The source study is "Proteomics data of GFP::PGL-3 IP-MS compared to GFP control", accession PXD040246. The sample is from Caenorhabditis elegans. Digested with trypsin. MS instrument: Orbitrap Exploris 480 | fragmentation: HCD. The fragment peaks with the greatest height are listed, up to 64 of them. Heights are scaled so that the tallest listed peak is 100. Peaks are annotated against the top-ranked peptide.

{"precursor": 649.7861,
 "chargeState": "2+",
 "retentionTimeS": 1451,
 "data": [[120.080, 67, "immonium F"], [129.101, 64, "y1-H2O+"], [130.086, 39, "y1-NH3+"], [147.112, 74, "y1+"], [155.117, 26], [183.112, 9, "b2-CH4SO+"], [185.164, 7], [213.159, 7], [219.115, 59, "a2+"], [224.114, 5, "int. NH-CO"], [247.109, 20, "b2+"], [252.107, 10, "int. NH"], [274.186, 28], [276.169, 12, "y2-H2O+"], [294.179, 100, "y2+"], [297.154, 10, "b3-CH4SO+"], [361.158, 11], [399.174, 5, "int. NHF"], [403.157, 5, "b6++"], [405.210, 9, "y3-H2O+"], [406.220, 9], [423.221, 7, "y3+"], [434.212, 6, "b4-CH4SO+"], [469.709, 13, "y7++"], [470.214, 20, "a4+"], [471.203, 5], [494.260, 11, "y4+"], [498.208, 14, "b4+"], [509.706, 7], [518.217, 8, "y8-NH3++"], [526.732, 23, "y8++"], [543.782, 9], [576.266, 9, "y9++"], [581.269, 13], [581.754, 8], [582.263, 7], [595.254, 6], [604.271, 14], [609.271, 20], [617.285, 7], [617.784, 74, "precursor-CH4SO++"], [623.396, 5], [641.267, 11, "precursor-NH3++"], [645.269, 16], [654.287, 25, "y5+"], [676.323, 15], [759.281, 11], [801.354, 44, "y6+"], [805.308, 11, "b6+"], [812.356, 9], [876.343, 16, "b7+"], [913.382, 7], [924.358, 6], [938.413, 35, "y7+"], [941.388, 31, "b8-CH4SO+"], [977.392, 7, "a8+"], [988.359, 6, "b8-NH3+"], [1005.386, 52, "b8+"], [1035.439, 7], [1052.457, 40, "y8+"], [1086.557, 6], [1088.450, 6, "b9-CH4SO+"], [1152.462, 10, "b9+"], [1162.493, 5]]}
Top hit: M[Oxidation]VNHFC[Carbamidomethyl]AEFK [high]
Mods: oxidation on M1 and carbamidomethylation on C6
Error: -0.6 ppm
Explained intensity: 78%
Backbone bonds with an ion: 9 of 9
From protein: Heat shock protein hsp-1 (hsp-1, P09446)
Protein positions: 238-247
Species: Caenorhabditis elegans
Measured neutral mass: 1297.558 Da